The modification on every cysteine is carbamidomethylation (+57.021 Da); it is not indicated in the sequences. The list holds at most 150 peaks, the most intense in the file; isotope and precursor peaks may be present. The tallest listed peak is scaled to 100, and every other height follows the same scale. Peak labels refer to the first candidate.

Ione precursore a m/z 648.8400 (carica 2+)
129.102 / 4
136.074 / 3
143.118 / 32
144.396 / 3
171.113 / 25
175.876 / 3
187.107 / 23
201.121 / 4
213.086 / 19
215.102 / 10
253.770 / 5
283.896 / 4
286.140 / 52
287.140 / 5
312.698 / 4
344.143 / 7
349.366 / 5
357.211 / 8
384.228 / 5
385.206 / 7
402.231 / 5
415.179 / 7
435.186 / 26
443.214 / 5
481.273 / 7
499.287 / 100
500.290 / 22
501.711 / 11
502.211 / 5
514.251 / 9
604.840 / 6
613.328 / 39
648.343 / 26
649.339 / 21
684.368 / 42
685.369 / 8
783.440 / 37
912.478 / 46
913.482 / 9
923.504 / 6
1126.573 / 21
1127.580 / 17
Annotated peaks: {"402.231": "y_4", "499.287": "y_5 +P", "783.440": "y_8 +VAN", "912.478": "y_9 +E", "1126.573": "y_11 +DV", "171.113": "b_2 +AV", "286.140": "b_3 +D", "385.206": "b_4 +V", "514.251": "b_5 +E", "613.328": "b_6 +V", "129.102": "y_1-18", "384.228": "y_4-18", "481.273": "y_5-18", "143.118": "a_2", "357.211": "a_4", "187.107": "int(VD-28)", "215.102": "int(VD)", "344.143": "int(DVE)", "443.214": "int(VDVE)", "500.290": "y_5 M+1", "913.482": "y_9 M+1", "1127.580": "y_11 M+1"}
Top hit: AVDVEVANPPASK
Confidence in the match: firm, 99%
PTMs: none
Calculated monoisotopic mass: 1295.6721 Da
Bond coverage: 7 of 12
Observed mass: 1295.665 Da
Order not shown by the fragments: A1-V2, A7-N8, P10-K13

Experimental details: The specimen is from Homo sapiens. How were the ions fragmented? By HCD.